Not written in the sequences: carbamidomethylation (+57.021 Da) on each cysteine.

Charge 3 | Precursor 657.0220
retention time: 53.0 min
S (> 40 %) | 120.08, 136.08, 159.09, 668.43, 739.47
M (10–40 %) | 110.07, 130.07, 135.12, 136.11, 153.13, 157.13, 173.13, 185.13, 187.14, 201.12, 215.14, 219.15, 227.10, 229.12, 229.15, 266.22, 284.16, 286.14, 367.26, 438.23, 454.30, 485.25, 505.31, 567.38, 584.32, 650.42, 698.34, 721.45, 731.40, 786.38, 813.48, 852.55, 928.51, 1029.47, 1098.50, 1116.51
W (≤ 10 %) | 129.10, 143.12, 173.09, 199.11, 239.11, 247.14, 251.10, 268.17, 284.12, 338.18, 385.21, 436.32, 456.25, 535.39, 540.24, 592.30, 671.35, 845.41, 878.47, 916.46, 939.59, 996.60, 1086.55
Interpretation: K[Label:13C(6)]AEGIPEFYDYDVALVK[Label:13C(6)], probability 0.90
Molecular formula: C80[13C]12H137N19O28 | Calculated mass: 1968.0283 Da | Mass error: +8.1 ppm | Explained intensity: 32% | Bonds covered: 9 of 16 | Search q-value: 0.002 | Observed mass: 1968.044 Da
Assignments:
120.08,immonium F
135.12,y1-18
136.08,immonium Y
136.11,y1-17
153.13,y1
268.17,int GIP
286.14,int DVA
436.32,y4
456.25,y8-17^2
505.31,b5
535.39,y5
650.42,y6
731.40,b7
813.48,y7
878.47,b8
928.51,y8

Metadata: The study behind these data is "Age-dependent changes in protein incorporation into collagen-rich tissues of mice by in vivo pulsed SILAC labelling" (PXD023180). Taxon: Mus musculus. Digest: trypsin. Fragmentation = HCD.